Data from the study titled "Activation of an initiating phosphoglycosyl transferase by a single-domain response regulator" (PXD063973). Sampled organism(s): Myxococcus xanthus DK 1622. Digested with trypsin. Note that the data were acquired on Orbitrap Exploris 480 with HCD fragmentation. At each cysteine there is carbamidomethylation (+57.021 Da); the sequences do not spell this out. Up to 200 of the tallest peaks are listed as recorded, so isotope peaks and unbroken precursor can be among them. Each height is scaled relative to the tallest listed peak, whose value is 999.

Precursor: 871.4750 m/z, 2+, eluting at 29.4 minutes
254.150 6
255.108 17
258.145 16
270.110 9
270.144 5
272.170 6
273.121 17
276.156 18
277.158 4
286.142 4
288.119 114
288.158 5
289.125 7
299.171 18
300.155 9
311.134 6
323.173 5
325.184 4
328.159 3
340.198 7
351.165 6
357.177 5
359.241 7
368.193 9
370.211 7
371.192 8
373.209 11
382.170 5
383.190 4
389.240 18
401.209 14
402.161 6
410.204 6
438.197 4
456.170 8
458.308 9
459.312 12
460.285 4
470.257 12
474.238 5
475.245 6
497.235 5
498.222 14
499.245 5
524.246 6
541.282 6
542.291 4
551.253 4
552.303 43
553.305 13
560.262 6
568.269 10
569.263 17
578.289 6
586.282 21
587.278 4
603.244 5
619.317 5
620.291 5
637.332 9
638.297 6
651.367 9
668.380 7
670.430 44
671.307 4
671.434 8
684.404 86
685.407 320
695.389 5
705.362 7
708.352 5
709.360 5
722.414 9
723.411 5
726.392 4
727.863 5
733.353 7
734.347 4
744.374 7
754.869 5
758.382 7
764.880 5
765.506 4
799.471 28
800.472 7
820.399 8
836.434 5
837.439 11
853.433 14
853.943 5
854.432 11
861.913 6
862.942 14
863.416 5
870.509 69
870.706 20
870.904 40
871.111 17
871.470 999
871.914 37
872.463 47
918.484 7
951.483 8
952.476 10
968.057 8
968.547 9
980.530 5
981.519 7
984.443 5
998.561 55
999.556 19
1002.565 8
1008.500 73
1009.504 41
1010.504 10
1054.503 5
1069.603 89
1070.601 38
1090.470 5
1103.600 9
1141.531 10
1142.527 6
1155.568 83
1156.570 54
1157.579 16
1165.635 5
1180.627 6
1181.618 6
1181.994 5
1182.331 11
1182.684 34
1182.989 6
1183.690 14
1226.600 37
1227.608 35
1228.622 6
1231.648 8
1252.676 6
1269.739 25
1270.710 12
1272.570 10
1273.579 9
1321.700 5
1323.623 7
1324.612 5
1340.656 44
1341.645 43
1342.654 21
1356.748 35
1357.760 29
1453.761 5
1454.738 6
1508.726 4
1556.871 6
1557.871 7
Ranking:
  GQSLSSLAQAEPLTLAR 0.99
Calculated mass: 1740.9370 Da | Mass error: -0.9 ppm | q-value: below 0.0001 | Protein match: Serine/threonine protein kinase (MXAN_0882, Q1DDY0) | Protein positions: 125-141 | Species: Myxococcus xanthus | Observed mass: 1740.935 Da
Identified fragments: 255.11 = b3-18 | 270.14 = int SLS-18 | 273.12 = b3 | 288.16 = int SLS | 359.24 = y3 | 368.19 = b4-18 | 460.29 = y4 | 560.26 = b6 | 670.43 = y6 | 671.43 = y6 isotope | 726.39 = b8-18 | 799.47 = y7 | 800.47 = y7 isotope | 998.56 = y9 | 999.56 = y9 isotope | 1054.50 = b11-18 | 1069.60 = y10 | 1070.60 = y10 isotope | 1182.68 = y11 | 1183.69 = y11 isotope | 1252.68 = y12-17 | 1269.74 = y12 | 1356.75 = y13 | 1357.76 = y13 isotope | 1556.87 = y15 | 1557.87 = y15 isotope
Probably mixed in: SEALNAFGNDAVYIEK (2+, m/z 870.93): 276.16 = y2 | 288.12 = b3 | 389.24 = y3 | 552.30 = y4 | 586.28 = b6 | 722.41 = y6 | 733.35 = b7 | 837.44 = y7 | 951.48 = y8 | 1008.50 = y9 | 1155.57 = y10 | 1226.60 = y11 | 1340.66 = y12